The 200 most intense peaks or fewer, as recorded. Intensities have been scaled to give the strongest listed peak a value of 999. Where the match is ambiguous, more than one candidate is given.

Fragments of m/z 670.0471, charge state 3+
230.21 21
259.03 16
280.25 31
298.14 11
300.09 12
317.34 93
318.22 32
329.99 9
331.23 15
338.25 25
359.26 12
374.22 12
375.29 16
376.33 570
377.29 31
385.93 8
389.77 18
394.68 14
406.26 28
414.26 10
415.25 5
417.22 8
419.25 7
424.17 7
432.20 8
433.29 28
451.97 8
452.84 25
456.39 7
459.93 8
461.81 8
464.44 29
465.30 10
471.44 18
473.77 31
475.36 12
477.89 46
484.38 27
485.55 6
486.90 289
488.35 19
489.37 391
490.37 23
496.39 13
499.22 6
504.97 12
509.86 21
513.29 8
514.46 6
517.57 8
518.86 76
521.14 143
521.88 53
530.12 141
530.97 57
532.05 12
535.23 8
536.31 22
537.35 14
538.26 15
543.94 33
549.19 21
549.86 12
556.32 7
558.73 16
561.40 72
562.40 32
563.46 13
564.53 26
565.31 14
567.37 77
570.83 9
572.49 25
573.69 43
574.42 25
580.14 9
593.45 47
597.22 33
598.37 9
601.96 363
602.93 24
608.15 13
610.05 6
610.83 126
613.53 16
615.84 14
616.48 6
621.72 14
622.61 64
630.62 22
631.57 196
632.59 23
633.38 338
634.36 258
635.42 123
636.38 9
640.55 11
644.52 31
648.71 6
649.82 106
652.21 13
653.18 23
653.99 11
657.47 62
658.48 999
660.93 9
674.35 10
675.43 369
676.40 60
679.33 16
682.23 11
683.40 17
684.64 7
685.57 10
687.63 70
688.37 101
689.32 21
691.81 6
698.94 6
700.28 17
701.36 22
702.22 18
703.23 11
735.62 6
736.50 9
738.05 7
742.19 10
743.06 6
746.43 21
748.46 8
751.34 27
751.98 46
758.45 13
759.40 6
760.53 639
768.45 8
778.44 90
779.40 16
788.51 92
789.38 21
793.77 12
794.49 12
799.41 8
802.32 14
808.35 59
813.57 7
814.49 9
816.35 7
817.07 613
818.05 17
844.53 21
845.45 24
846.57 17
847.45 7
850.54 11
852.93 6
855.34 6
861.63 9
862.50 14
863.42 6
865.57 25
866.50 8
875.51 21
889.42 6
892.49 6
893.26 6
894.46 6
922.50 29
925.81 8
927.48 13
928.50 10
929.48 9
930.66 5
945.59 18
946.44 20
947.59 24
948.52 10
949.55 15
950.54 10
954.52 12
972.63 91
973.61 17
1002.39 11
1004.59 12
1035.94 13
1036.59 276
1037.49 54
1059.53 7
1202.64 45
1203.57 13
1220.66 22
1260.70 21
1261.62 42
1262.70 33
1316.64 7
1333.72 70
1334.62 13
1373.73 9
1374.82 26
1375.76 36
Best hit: [+229.1629]-SQSVFSGNPSIWLK[+229.1629]
Certainty: 0.99
Not ruled out: -
Modified residues: a TMT 6/10/11-plex tag on the N-terminus and a TMT 6/10/11-plex tag on K14; Calculated monoisotopic mass: 2007.1195 Da; Organism: Homo sapiens; Precursor neutral mass: 2007.119 Da
Labelled peaks: 376.33 [y(1)+] | 489.37 [y(2)+] | 675.43 [y(3)+] | 338.25 [y(3)++] | 788.51 [y(4)+] | 875.51 [y(5)+] | 972.63 [y(6)+] | 486.90 [y(6)++] | 543.94 [y(7)++] | 572.49 [y(8)++] | 317.34 [b(1)+] | 631.57 [b(4)+] | 778.44 [b(5)+] | 865.57 [b(6)+] | 922.50 [b(7)+] | 1036.59 [b(8)+] | 518.86 [b(8)++] | 567.37 [b(9)++] | 1220.66 [b(10)+] | 610.83 [b(10)++] | 1333.72 [b(11)+] | 760.53 [b(12)++] | 817.07 [b(13)++] | 657.47 [y(3)-H2O+] | 1202.64 [b(10)-H2O+] | 601.96 [b(10)-H2O++] | 658.48 [b(11)-H2O++ or y(3)-NH3+] | 377.29 [y(1)+ 13C] | 490.37 [y(2)+ 13C] | 632.59 [b(4)+ 13C] | 676.40 [y(3)+ 13C] | 779.40 [b(5)+ 13C] | 789.38 [y(4)+ 13C] | 866.50 [b(6)+ 13C] | 973.61 [y(6)+ 13C] | 1037.49 [b(8)+ 13C] | 1203.57 [b(10)-H2O+ 13C] | 1334.62 [b(11)+ 13C]

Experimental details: Source organism: Homo sapiens. Conditions of this sample: run type: fraction series; strain: Jurkat; material: cells; health: T-cell acute lymphoblastic leukemia cell line; time: 4 hours; tmt channels: vehicle (DMSO) x3, ALV1 1 µM, ALV2 1 µM; fraction: 9. The peptides come from proteins digested with trypsin. Instrument and fragmentation method: Orbitrap Fusion Lumos, CID. The fragment scans are low resolution (about ±0.5 m/z).